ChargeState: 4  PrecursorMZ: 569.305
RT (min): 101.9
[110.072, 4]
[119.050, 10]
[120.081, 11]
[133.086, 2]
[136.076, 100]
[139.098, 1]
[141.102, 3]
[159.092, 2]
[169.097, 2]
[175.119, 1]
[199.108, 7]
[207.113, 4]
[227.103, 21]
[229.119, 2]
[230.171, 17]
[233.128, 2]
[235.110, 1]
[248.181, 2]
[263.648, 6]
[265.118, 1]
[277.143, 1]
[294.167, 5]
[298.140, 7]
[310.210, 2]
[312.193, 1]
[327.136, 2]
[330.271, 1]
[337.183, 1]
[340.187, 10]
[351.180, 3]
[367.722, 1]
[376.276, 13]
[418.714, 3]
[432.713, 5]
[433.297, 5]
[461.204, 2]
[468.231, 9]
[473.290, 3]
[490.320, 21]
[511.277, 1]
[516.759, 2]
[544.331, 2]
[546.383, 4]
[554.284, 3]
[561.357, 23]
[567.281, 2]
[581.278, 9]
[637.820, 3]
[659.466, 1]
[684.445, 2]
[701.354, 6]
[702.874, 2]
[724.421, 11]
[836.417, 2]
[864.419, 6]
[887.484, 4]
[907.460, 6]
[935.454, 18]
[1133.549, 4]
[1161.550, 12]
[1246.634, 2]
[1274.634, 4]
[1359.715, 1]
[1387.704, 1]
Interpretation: RHPYFYAPELLYYANK(+229.16)
Confidence: firm
Lower-ranked matches: none found
Monoisotopic mass: 2273.1836 Da; Matched intensity: 86%; Bond coverage: 13 of 15; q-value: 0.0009; Order not shown by the fragments: R1-H2, P3-Y4
Fragment matches:
[110.072, 4] Imm-H
[119.050, 10] ?
[120.081, 11] Imm-F
[133.086, 2] ?
[136.076, 100] Imm-Y
[139.098, 1] ?
[141.102, 3] internal AP-CO
[159.092, 2] ?
[169.097, 2] internal AP
[175.119, 1] ?
[199.108, 7] internal PE-CO
[207.113, 4] internal YA-CO
[227.103, 21] internal PE
[229.119, 2] ?
[230.171, 17] intact tag
[233.128, 2] ?
[235.110, 1] internal YA
[248.181, 2] ?
[263.648, 6] ?
[265.118, 1] ?
[277.143, 1] b2-NH3
[294.167, 5] b2
[298.140, 7] internal APE
[310.210, 2] ?
[312.193, 1] ?
[327.136, 2] internal YY
[330.271, 1] ?
[337.183, 1] ?
[340.187, 10] internal PEL
[351.180, 3] b5²⁺
[367.722, 1] ?
[376.276, 13] y1
[418.714, 3] ?
[432.713, 5] b6²⁺
[433.297, 5] ?
[461.204, 2] internal YAPE
[468.231, 9] b7²⁺
[473.290, 3] y2-NH3
[490.320, 21] y2
[511.277, 1] ?
[516.759, 2] b8²⁺
[544.331, 2] y3-NH3
[546.383, 4] ?
[554.284, 3] b4
[561.357, 23] y3
[567.281, 2] ?
[581.278, 9] b9²⁺
[637.820, 3] b10²⁺
[659.466, 1] ?
[684.445, 2] ?
[701.354, 6] b5
[702.874, 2] ?
[724.421, 11] y4
[836.417, 2] a6
[864.419, 6] b6
[887.484, 4] y5
[907.460, 6] a7
[935.454, 18] b7
[1133.549, 4] a9
[1161.550, 12] b9
[1246.634, 2] a10
[1274.634, 4] b10
[1359.715, 1] ?
[1387.704, 1] ?

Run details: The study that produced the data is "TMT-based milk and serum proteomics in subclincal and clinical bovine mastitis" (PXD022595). The sample under study is from Bos taurus. Sample conditions: material: serum. The digestion used trypsin. Acquisition was done on Q Exactive.